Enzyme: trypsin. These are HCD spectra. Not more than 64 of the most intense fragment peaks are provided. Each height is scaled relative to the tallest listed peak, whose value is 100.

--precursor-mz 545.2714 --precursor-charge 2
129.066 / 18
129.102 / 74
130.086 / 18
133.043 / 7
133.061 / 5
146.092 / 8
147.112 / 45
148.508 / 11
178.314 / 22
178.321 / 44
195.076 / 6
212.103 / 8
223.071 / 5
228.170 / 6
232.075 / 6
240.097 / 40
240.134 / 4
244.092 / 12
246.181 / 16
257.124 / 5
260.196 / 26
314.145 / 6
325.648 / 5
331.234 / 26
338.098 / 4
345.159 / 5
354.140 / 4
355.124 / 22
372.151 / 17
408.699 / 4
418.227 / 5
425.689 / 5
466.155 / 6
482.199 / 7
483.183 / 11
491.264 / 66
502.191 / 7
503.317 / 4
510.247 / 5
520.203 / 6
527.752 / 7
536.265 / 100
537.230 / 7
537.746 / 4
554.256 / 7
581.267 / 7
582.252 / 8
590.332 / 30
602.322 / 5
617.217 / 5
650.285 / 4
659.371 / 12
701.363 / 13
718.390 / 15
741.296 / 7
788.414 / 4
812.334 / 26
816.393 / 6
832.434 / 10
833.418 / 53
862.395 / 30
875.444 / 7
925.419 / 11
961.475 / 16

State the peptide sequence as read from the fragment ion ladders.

The neutral mass of the precursor (m/z 545.2714, 2+) is 1088.528 Da.

y ions, from the C-terminus, starting at water plus a proton (19.018):
y1 147.112: +128.094 = K
y2 260.196: +113.084 = L/I
y3 331.234: +71.038 = A
y4 491.264: +160.030 = C(+57.02)
y5 590.332: +99.068 = V
y6 718.390: +128.058 = Q
y7 833.418: +115.028 = D
y8 961.475: +128.057 = Q
Going from the last y ion to the whole peptide (MH+): 128.06 = Q

Beginning at a proton (1.007), read the b ions from the N-terminus:
b2 257.124: +256.117 = a gap consistent with Q + Q
b3 372.151: +115.027 = D

The matched peptide reads QQDQVC(cam)ALK and has a calculated mass of 1088.528 Da. Telling L from I takes more than these masses.

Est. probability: 99%
Explained peaks:
y1	147.112
y2	260.196
y3	331.234
y4	491.264
y5	590.332
y6	718.390
y7	833.418
y8	961.475
b2	257.124
b3	372.151
y1-H2O	129.102
y1-NH3	130.086
y6-NH3	701.363
y7-NH3	816.393
y7-NH3^2	408.699
b2-NH3	240.097
b3-H2O	354.140
b3-NH3	355.124
b4-H2O	482.199
b4-NH3	483.183
b5-H2O	581.267
b5-NH3	582.252
b6-H2O	741.296
b7-H2O	812.334
b8-H2O	925.419
parent-H2O^2	536.265
int. C(cam)A	232.075
int. QD	244.092
int. C(cam)AL	345.159
immonium C(cam)	133.043